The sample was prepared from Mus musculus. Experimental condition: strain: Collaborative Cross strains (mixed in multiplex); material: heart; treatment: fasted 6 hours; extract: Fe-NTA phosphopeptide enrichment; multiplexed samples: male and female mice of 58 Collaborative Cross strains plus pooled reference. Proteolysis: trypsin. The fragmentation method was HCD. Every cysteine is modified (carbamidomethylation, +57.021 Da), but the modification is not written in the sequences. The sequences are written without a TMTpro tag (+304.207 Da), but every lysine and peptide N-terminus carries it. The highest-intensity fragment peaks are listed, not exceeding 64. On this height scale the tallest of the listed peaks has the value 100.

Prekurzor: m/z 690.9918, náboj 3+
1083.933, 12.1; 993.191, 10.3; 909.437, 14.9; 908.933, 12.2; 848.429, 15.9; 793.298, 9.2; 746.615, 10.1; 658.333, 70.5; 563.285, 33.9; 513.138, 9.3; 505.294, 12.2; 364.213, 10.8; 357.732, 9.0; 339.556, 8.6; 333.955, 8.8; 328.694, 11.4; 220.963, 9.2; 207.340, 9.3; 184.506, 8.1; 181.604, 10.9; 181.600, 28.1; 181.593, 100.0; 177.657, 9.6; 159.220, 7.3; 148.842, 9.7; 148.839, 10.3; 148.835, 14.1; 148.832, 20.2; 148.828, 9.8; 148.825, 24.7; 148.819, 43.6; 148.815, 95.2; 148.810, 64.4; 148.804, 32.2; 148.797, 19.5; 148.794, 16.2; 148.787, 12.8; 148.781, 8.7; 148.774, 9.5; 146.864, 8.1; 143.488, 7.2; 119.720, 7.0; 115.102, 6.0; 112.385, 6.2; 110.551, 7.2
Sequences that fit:
1. AEVEDAS[Phospho]EEAPLRDR (0.70)
Fragment assignments: {"328.694": "y5^2", "364.213": "y6^2", "505.294": "b2", "848.429": "b5", "563.285": "y10-H3PO4^2", "658.333": "p-H3PO4^3"}